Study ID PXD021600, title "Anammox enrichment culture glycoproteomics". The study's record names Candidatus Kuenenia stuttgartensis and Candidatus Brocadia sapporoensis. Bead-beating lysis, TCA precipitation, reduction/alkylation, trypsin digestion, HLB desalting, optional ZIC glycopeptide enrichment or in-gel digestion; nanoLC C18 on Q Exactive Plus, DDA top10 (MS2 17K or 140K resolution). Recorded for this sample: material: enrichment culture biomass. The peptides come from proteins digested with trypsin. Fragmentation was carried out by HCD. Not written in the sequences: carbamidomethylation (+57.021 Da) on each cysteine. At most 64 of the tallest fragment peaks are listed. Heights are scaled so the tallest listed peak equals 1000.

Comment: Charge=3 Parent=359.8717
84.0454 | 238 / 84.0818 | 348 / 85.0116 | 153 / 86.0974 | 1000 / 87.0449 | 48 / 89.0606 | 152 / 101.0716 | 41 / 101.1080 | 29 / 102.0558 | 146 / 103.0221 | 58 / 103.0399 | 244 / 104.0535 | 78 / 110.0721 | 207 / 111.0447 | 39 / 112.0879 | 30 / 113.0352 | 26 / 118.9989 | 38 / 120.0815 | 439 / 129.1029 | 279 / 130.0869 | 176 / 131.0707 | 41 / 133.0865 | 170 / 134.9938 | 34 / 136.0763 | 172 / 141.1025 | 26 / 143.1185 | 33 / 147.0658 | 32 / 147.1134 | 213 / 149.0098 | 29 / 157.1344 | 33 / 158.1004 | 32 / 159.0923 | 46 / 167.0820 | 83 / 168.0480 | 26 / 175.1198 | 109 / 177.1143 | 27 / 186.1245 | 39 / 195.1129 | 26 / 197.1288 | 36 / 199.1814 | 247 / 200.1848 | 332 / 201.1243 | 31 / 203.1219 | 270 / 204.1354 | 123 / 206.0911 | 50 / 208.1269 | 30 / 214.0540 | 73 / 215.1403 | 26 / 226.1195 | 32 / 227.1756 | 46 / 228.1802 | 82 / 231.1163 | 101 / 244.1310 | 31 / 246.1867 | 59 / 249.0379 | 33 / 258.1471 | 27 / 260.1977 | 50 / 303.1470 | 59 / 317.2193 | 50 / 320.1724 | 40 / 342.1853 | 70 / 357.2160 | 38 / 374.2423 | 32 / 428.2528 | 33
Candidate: KDIQFEIGK, confident, 98%
Intensity explained: 47%
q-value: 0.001
Precursor neutral mass: 1076.593 Da
Stretches of unproven order: K1-D2, Q4-E6
Matched peaks: imm. E-H2O = 84.0454, imm. K-NH3 = 84.0818, imm. L/I = 86.0974, imm. Q = 101.0716, a1 = 101.1080, imm. E = 102.0558, imm. F = 120.0815, y1-H2O = 129.1029, y1-NH3 = 130.0869, y1 = 147.1134, y2-H2O = 186.1245, y2 = 204.1354, b2-H2O = 226.1195, b2 = 244.1310, y3 = 317.2193, b3 = 357.2160, y4-H2O = 428.2528